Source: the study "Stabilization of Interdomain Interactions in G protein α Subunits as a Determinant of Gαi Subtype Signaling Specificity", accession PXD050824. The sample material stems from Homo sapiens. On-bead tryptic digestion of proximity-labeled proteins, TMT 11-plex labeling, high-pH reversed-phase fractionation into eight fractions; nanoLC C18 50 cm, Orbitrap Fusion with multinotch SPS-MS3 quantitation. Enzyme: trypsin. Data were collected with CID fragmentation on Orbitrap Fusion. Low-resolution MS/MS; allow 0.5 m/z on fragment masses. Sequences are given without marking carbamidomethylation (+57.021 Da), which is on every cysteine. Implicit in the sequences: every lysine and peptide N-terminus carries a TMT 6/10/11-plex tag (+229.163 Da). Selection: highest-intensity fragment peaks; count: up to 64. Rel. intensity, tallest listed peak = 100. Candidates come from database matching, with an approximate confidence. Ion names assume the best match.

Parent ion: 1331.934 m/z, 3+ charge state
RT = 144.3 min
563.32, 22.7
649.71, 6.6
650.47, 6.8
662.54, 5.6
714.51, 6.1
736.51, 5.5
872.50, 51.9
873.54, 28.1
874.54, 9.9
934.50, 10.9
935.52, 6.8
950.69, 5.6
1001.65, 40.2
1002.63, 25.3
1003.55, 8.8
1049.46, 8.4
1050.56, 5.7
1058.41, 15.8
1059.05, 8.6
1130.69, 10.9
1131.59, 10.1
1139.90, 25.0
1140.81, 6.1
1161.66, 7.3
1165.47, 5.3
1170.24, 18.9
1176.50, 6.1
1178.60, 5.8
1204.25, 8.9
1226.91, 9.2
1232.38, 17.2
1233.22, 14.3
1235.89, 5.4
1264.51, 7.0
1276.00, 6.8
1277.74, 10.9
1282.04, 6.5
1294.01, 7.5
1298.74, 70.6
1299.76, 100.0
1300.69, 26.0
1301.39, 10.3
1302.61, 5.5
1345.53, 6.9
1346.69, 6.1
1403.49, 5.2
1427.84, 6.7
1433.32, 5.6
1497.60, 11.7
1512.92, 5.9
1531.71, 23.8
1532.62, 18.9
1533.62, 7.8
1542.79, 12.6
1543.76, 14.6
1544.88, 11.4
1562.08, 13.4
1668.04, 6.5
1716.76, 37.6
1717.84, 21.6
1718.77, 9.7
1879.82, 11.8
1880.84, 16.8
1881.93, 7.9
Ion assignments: 563.32 -> y5, 662.54 -> y6, 872.50 -> y8, 1001.65 -> y9, 1130.69 -> y10, 1298.74 -> y12, 1427.84 -> y13, 714.51 -> y13^2, 1542.79 -> y14, 1058.41 -> y19^2, 1139.90 -> y20^2, 1232.38 -> y23^2, 934.50 -> b6, 1345.53 -> b9, 1531.71 -> b11, 1716.76 -> b14, 1879.82 -> b15, 1170.24 -> b19^2, 1226.91 -> b20^2, 1497.60 -> b25^2, 1562.08 -> b26^2, 1512.92 -> b26-H3PO4^2, 873.54 -> y8 13C, 935.52 -> b6 13C, 1002.63 -> y9 13C, 1346.69 -> b9 13C, 1532.62 -> b11 13C, 1543.76 -> y14 13C, 1717.84 -> b14 13C
Ranked matches:
1) LISDFEDT[Phospho]DGEGGAYTDNELDEPAEEPLVSSITR: 0.70
2) LIS[Phospho]DFEDTDGEGGAYTDNELDEPAEEPLVSSITR: 0.10
Protein match: Tight junction protein 2 (TJP2, Q9UDY2) | Protein's organism: Homo sapiens | Measured neutral mass: 3992.780 Da